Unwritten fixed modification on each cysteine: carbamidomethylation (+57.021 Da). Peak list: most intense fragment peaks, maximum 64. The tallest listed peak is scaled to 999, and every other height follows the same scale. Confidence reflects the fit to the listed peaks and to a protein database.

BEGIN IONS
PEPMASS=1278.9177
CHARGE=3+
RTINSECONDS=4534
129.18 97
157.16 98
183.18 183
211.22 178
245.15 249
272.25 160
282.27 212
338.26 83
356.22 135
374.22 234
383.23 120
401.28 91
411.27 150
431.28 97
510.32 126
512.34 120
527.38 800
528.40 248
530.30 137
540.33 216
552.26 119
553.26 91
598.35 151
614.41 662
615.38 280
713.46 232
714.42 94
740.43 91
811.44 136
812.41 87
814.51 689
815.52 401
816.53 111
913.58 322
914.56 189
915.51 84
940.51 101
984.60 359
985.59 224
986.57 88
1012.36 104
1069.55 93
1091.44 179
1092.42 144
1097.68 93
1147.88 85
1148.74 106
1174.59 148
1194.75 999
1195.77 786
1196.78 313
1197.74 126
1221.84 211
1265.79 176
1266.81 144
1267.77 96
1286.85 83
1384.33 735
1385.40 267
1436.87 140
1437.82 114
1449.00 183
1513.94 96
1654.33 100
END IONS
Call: GVDEEPLAEEPVEFLCDCSEAGNAPLAVTVSPPTGR with a sodium ion in place of a proton (+21.982 Da) (unlocalised) [high]
Protein: Calponin-homology (CH) domain-containing protein (A0A913WYH0)
Residues: 1642-1677
Protein's organism: Exaiptasia diaphana
Peaks accounted for: a2 129.18; b2 157.16; b3 272.25; b4-H2O 383.23; b4 401.28; y5-NH3 510.32; b5-H2O 512.34; y5 527.38; y5 13C 528.40; b5 530.30; y6 614.41; y6 13C 615.38; y7 713.46; y7 13C 714.42; b7 740.43; b8 811.44; b8 13C 812.41; y8 814.51; y8 13C 815.52; y9 913.58; y9 13C 914.56; b9 940.51; y10 984.60; y10 13C 985.59; b10 1069.55; y21 2+ 1091.44; y11 1097.68; y22 2+ 1147.88; y12 1194.75; y12 13C 1195.77; y13 1265.79; y13 13C 1266.81; y15 1436.87; y15 13C 1437.82

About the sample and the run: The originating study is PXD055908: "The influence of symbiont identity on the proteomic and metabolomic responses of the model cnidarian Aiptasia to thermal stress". The biological material was derived from Exaiptasia diaphana. Digestion of the proteins employed trypsin. Spectra were acquired by HCD fragmentation; the instrument was Orbitrap Fusion Lumos. Fragment m/z values are accurate only to about 0.5.